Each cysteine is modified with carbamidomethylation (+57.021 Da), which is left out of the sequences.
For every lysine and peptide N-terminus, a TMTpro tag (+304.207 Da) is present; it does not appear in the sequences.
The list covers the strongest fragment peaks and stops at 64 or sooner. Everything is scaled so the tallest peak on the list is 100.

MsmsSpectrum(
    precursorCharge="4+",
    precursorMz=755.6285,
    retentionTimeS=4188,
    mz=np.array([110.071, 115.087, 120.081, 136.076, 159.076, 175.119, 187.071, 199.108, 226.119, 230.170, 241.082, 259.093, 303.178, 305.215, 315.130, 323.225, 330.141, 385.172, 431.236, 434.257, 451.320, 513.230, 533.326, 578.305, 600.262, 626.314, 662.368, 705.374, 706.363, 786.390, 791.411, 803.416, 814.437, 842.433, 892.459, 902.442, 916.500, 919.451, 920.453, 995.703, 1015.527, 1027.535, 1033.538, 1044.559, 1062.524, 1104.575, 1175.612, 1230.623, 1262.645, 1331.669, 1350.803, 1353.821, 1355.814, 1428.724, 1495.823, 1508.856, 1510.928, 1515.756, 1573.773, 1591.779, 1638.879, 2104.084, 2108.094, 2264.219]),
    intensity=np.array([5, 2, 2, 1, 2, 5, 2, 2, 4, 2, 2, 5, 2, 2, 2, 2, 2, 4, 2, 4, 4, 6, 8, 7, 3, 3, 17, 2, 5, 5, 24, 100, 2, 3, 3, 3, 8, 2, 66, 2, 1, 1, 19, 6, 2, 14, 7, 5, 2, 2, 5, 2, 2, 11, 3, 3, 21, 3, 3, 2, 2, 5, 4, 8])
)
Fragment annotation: y1 +R = 175.119, y2 +Q = 303.178, y3 +Q = 431.236, y4 +F = 578.305, y5 +Q = 706.363, y6 +P = 803.416, y7 +I = 916.500, y8 +Q = 1044.559, y10 +GE = 1230.623, y11 +T = 1331.669, y12 +P = 1428.724, y13 +S = 1515.756, b1 +E = 434.257, b2 +V = 533.326, b3 +E = 662.368, b4 +E = 791.411, b5 +E = 920.453, b6 +L = 1033.538, b7 +A = 1104.575, b8 +A = 1175.612, b9 +S = 1262.645, b13 = 1591.779, y6-NH3 = 786.390, y8-NH3 = 1027.535, b5-H2O = 902.442, b6-H2O = 1015.527, b13-H2O = 1573.773, a5 = 892.459, internal-AS = 159.076, internal-GE = 187.071, internal-PT = 199.108, internal-PQ = 226.119, internal-EE-H2O = 241.082, internal-EE = 259.093, internal-GEQ = 315.130, internal-SGGQ = 330.141, internal-PTGE = 385.172, internal-PTGEQ = 513.230, internal-PTGEQI = 626.314, imm. F = 120.081, tag ion = 305.215
Suggested sequence: EVEEELAASGGQSPTGEQIPQFQQR (99%)
Elemental formula: C122[13C]7H204N34[15N]2O47
Calculated mass: 3018.4855 Da
Mass error: -0.2 ppm
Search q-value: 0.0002
Taxon: Rattus norvegicus
Residues the ladder does not order: G10-Q12, G16-E17

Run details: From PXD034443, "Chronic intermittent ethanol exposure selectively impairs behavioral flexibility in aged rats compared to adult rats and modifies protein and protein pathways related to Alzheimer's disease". Taxon: Rattus norvegicus. Recorded for this sample: material: hippocampus; time: aged (70 weeks old at start); tmt mix: ethanol gavage and water gavage rats; fraction: 6. The enzyme used for digestion was trypsin. MS used: Q Exactive HF.